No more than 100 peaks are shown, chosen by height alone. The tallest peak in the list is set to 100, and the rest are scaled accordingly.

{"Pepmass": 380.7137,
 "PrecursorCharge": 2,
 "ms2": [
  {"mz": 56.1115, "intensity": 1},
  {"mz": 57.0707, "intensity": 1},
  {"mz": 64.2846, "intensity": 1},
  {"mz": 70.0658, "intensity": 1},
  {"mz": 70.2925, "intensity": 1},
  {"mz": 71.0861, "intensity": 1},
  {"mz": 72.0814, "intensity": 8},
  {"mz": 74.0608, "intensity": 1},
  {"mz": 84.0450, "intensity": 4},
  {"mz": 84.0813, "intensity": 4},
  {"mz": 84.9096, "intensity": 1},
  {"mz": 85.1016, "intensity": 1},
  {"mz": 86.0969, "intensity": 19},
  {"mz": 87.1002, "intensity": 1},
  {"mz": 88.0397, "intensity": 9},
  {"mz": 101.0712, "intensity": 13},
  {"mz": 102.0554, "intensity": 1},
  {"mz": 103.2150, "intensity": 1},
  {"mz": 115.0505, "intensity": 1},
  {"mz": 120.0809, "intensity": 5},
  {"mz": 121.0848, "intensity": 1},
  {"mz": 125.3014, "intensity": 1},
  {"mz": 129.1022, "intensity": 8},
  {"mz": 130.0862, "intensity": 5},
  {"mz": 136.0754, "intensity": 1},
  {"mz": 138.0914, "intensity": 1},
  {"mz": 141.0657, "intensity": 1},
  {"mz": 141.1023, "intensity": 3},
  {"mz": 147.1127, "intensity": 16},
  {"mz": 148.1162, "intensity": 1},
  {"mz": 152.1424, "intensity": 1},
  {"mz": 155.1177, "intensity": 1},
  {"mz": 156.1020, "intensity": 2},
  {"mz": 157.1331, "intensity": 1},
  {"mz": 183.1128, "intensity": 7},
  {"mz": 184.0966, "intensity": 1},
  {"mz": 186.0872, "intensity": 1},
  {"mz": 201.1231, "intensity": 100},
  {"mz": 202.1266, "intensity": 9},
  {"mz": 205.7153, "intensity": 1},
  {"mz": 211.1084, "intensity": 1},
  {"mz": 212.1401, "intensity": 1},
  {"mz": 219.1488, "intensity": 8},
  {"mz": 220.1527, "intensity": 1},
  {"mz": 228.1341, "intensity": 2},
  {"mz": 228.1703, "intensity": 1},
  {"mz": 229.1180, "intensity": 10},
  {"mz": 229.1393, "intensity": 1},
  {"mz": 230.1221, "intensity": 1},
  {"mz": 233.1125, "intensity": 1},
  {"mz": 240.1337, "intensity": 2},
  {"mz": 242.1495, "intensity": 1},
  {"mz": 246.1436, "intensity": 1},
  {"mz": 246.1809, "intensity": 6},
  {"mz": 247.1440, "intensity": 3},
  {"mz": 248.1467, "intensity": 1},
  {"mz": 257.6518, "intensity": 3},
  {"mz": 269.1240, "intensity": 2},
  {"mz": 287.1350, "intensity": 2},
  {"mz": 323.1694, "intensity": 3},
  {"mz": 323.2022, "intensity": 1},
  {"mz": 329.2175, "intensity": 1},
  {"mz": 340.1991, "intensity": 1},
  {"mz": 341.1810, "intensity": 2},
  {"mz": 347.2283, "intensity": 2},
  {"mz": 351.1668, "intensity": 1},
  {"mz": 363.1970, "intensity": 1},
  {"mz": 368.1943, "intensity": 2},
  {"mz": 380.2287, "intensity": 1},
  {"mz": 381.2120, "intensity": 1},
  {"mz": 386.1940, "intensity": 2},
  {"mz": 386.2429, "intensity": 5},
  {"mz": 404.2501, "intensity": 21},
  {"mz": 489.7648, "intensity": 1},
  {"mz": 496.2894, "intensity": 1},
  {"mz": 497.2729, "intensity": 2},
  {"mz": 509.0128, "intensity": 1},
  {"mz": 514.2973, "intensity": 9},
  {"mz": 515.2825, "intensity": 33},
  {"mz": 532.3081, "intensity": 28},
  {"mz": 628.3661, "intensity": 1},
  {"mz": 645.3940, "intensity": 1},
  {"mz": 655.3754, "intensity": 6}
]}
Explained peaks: 147.11 (y1), 246.18 (y2), 347.23 (y3), 404.25 (y4), 532.31 (y5), 645.39 (y6), 323.20 (y6++), 229.12 (b2), 129.10 (y1-H2O), 130.09 (y1-NH3), 228.17 (y2-H2O), 329.22 (y3-H2O), 386.24 (y4-H2O), 514.30 (y5-H2O), 515.28 (y5-NH3), 257.65 (y5-H2O++), 628.37 (y6-NH3), 211.11 (b2-H2O), 88.04 (a1), 201.12 (a2), 186.09 (QG internal), 242.15 (LQ internal), 269.12 (QGT-H2O internal), 287.14 (QGT internal), 72.08 (immonium V), 74.06 (immonium T), 84.05 (immonium Q-NH3), 84.08 (immonium K-NH3), 86.10 (immonium L/I), 101.07 (immonium Q), 87.10 (immonium L/I isotope), 148.12 (y1 isotope), 202.13 (a2 isotope), 230.12 (b2 isotope)
Best match: DLQGTVK (99%)
Modifications: none | Molecular formula: C32H57N9O12 | Calculated monoisotopic mass: 759.4127 Da | Mass error: +0.2 ppm | Cleavages seen: 6 of 6 | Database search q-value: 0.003 | Source protein: Lipid/polyisoprenoid-binding YceI-like domain-containing protein (SAMN05444388_101125, A0A1M5FVG6) | Precursor neutral mass: 759.413 Da

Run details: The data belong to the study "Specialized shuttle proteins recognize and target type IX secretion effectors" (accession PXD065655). Sample origin: Flavobacterium johnsoniae. Conditions of this sample: strain: CJ1827 (streptomycin-resistant derivative of ATCC 17061); material: cell lysate; medium: Casitone Yeast Extract (CYE); extract: anti-GFP co-immunoprecipitation after DSSO cross-linking. Proteolysis: trypsin. Measurements were performed with Q Exactive Plus as the instrument. Where isotope peaks gave a fragment's charge, it was converted to its singly charged m/z.